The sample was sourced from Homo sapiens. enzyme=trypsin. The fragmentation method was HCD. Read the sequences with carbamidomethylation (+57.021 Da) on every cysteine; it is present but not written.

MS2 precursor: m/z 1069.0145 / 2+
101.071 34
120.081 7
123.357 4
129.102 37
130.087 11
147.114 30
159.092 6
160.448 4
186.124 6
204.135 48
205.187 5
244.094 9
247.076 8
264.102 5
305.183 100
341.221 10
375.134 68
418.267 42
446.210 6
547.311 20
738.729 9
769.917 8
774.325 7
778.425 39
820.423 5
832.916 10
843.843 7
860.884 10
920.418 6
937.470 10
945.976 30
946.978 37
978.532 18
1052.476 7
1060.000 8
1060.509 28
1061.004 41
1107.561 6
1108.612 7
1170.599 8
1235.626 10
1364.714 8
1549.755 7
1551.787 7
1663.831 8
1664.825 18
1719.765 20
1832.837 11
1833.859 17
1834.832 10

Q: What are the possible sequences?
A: MDQVNWQQERFQEITGK
Est. probability: 0.99

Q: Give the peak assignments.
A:
147.114 y1
204.135 y2
305.183 y3
418.267 y4
547.311 y5
978.532 y8
1107.561 y9
1235.626 y10
1549.755 y12
1663.831 y13
945.976 y15++
247.076 b2
375.134 b3
774.325 b6
1719.765 b13
1832.837 b14
129.102 y1-H2O
130.087 y1-NH3
186.124 y2-H2O
937.470 y15-NH3++
1060.000 precursor-H2O++
1060.509 precursor-NH3++
244.094 internal-DQ
101.071 immonium Q
120.081 immonium F
159.092 immonium W
1061.004 precursor-NH3++ M+1

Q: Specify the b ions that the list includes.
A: b2, b3, b6, b13 and b14.

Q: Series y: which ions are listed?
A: y1, y2, y3, y4, y5, y8, y9, y10, y12, y13 and y15.